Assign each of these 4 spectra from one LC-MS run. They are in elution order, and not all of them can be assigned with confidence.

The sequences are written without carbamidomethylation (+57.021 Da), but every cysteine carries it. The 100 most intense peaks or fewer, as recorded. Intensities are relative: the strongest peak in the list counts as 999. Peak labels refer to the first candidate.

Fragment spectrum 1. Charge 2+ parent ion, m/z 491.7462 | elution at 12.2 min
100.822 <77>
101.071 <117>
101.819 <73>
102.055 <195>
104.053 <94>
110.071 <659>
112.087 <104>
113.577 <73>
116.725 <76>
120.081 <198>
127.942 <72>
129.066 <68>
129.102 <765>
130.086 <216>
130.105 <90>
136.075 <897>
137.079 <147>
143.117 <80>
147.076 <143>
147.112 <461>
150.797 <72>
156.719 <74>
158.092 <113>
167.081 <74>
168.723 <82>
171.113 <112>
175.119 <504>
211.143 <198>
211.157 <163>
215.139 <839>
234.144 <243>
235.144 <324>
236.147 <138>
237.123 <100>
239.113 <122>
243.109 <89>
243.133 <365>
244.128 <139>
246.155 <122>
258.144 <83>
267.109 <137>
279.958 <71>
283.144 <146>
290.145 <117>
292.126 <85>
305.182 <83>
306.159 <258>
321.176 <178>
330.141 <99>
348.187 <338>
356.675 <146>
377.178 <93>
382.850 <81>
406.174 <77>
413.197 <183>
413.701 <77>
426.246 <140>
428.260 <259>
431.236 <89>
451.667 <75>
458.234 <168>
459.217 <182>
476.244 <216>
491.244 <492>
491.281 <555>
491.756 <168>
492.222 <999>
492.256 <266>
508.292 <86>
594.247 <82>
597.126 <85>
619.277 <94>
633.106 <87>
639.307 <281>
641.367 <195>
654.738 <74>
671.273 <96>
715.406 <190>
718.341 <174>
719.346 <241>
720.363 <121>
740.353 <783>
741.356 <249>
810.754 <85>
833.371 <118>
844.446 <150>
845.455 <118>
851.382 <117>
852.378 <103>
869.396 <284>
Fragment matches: nothing assigned
Peptide: unidentified
Neutral mass: 981.478 Da

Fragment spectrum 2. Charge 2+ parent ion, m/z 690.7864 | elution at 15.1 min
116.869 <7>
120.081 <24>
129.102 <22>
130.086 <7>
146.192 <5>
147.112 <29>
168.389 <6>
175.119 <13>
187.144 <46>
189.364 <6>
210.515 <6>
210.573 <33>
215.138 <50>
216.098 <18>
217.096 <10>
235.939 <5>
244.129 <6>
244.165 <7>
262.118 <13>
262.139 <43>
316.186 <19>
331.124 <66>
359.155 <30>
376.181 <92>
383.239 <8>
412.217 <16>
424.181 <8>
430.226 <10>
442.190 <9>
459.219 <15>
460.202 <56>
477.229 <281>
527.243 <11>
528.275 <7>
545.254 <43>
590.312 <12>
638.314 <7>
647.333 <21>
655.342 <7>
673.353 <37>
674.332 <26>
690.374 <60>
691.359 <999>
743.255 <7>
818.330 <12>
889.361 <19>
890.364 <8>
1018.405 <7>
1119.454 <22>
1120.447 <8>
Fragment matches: y(1) +K (147.112), y(3) +HV (383.239), y(6) +CCD (818.330), y(7) +A (889.361), y(8) +E (1018.405), y(9) +T (1119.454), b(2) +FN (262.118), y(1)-H2O (129.102), y(1)-NH3 (130.086), Imm-F (120.081), y(7) M+1 (890.364)
Peptide: FNTEACCDHVK, probability 90%
Formula: C56H85N17O20S2; Precursor mass error: -1.1 ppm; Explained intensity: 7%; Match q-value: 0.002; Neutral mass: 1379.558 Da

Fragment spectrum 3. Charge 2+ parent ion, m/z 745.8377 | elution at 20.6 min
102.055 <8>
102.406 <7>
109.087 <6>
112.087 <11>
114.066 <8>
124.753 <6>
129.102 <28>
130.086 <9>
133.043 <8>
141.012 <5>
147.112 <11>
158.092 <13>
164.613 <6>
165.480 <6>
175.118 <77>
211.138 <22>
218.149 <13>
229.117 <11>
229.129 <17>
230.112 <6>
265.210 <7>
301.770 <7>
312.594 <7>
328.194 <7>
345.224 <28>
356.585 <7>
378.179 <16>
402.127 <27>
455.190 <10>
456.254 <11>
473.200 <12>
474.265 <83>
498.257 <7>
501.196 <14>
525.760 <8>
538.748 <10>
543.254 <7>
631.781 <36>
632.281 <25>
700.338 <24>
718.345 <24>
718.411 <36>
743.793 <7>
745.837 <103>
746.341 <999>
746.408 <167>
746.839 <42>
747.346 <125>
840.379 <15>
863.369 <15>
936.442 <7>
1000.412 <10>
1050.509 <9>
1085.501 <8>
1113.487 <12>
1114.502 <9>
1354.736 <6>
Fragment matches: y(1) +K (147.112), y(2) +A (218.149), y(3) +C (378.179), y(7) (863.369), y(9)^2 +GR (538.748), y(11)^2 +GE (631.781), b(2) +LD (229.117), b(8) (840.379), b(9) +C (1000.412), b(10) +L (1113.487), y(1)-H2O (129.102), y(1)-NH3 (130.086), a(10) (1085.501), precursor^2 (745.837), Imm-E (102.055), Imm-R-NH3 (112.087), Imm-C(cam) (133.043), y(11)^2 M+1 (632.281)
Peptide: LDGEGRPDCLCAK, probability 98%
Formula: C59H99N19O22S2; Precursor mass error: -3.0 ppm; Explained intensity: 16%; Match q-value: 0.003; Neutral mass: 1489.661 Da

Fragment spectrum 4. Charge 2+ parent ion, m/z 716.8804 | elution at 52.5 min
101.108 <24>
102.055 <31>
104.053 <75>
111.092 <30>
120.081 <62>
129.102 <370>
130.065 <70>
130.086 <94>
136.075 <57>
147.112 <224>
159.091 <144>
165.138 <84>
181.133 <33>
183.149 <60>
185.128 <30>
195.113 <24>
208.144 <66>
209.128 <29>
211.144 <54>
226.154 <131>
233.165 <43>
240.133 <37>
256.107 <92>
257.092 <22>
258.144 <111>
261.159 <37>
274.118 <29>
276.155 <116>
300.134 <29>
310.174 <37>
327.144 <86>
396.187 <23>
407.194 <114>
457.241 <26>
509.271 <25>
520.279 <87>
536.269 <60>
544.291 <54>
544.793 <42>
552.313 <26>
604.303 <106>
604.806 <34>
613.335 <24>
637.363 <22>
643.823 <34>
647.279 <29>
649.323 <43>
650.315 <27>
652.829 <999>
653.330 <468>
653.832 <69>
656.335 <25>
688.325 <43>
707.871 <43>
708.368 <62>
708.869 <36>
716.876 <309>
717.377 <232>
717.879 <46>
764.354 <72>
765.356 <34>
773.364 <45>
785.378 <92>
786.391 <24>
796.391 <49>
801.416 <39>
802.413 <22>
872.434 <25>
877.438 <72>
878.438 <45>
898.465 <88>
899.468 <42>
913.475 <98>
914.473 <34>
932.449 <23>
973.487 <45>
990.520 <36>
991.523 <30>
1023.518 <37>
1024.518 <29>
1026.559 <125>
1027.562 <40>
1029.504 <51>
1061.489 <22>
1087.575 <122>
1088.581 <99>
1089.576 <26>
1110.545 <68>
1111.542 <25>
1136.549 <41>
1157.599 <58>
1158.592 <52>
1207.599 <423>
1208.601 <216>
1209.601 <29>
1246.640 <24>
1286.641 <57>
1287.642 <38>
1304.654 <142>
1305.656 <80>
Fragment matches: y(1) +K (147.112), y(2) +E (276.155), y(3) +M (407.194), y(4) +I (520.279), y(5) +E (649.323), y(10) (1304.654), y(10)^2 (652.829), b(7) (913.475), b(7)^2 (457.241), b(8) +I (1026.559), b(9) +M (1157.599), b(10) +E (1286.641), b(10)^2 (643.823), y(1)-H2O (129.102), y(1)-NH3 (130.086), y(2)-H2O (258.144), a(1) (101.108), precursor-H2O^2 (707.871), precursor-NH3^2 (708.368), precursor^2 (716.876), Imm-E (102.055), Imm-M (104.053), Imm-W (159.091), y(10)^2 M+1 (653.330), y(10)^2 M+2 (653.832), precursor-NH3^2 M+1 (708.869), precursor^2 M+1 (717.377), precursor^2 M+2 (717.879), b(7) M+1 (914.473), b(8) M+1 (1027.562), b(10) M+1 (1287.642), y(10) M+1 (1305.656)
Peptide: KWLDLQEIMEK, probability 60%; or something unlisted, probability 40%
Neutral mass: 1431.746 Da

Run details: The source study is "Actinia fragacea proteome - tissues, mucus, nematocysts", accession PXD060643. The biological source of the sample is Actinia fragacea. Recorded for this sample: material: nematocysts; extract: SDT buffer protein extract, trypsin digest. Proteins were subjected to digestion with trypsin. MS/MS acquired on Q Exactive HF.